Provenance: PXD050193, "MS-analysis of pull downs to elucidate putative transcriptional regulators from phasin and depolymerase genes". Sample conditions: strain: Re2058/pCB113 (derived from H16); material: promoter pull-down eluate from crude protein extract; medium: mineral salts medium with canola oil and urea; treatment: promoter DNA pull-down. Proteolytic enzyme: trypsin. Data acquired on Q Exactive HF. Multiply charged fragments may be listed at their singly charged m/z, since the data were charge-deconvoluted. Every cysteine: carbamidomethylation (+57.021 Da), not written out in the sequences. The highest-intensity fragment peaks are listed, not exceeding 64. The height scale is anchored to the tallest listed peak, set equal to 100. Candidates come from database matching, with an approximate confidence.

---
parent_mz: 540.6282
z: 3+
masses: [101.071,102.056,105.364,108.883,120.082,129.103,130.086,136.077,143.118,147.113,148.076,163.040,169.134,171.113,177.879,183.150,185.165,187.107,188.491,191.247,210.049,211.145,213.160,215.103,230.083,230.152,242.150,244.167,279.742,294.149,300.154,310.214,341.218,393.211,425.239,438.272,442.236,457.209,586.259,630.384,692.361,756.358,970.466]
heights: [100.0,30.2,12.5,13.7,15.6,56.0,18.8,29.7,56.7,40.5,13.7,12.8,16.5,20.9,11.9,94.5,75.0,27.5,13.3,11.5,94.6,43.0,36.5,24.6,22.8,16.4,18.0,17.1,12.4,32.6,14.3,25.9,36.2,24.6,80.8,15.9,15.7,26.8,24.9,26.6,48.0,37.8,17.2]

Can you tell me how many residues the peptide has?
14 residues in total.

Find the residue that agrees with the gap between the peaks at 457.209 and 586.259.
The residue mass of glutamate (E) is 129.043, which matches the gap of 129.050.

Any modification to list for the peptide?
Yes. Reportable: oxidation on M13.

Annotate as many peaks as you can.
101.071 is imm(Q), 425.239 is int(PIVD), 185.165 is a2, 129.103 is y1-H2O, 692.361 is y6-CH4SO, 147.113 is y1, 756.358 is y6, 213.160 is b2, 341.218 is b3, 294.149 is y2, 102.056 is imm(E), 136.077 is imm(Y), 457.209 is y3, 310.214 is int(PIV), 586.259 is y4, 393.211 is y3-CH4SO, 130.086 is y1-NH3, 230.152 is y2-CH4SO, 438.272 is b4, 300.154 is int(GLE)

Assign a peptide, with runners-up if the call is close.
VLQPIVDVGLEYM[Oxidation]K
Certainty: secure, 99%

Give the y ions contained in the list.
y1, y2, y3, y4 and y6.